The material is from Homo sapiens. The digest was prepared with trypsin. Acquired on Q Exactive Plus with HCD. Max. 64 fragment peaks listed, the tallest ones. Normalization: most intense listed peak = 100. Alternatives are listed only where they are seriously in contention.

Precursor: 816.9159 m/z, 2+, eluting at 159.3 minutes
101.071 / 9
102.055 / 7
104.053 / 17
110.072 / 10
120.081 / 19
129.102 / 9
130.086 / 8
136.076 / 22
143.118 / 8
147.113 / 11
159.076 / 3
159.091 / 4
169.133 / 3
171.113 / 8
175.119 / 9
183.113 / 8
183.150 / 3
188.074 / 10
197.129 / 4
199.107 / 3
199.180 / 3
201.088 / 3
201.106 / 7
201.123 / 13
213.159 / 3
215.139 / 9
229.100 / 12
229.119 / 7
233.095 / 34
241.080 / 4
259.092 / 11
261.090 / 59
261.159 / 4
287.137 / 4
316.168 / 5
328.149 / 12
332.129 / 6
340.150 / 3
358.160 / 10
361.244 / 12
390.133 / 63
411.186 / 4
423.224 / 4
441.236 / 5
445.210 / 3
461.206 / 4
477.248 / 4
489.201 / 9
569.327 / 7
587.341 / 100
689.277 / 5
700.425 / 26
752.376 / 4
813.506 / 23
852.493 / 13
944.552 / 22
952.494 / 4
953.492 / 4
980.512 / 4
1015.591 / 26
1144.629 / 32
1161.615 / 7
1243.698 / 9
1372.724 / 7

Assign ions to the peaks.
587.341 -> y5 | 390.133 -> b3 | 261.090 -> b2 | 233.095 -> a2 | 1144.629 -> y10 | 1015.591 -> y9 | 700.425 -> y6 | 813.506 -> y7 | 944.552 -> y8 | 104.053 -> immonium M | 201.123 -> int. EV-CO | 361.244 -> y3 | 328.149 -> int. PET | 147.113 -> y1 | 259.092 -> int. EE | 358.160 -> int. EEV | 215.139 -> int. TL | 489.201 -> b4 | 129.102 -> y1-H2O | 1243.698 -> y11 | 130.086 -> y1-NH3 | 229.119 -> int. EV | 569.327 -> y5-H2O | 102.055 -> immonium E | 332.129 -> int. EAM | 316.168 -> int. AML | 689.277 -> b6 | 441.236 -> int. LPET | 197.129 -> int. TL-H2O | 241.080 -> int. EE-H2O | 461.206 -> a4 | 201.088 -> int. EA | 445.210 -> int. EAML | 340.150 -> int. EEV-H2O

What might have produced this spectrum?
  MEEVEAMLLPETLK, probability 99%

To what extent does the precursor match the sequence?
Computed m/z 816.9148, giving +1.4 ppm error.

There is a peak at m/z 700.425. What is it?
m/z 700.425 represents y6, namely the last 6 residues (LPETLK), charge 1+.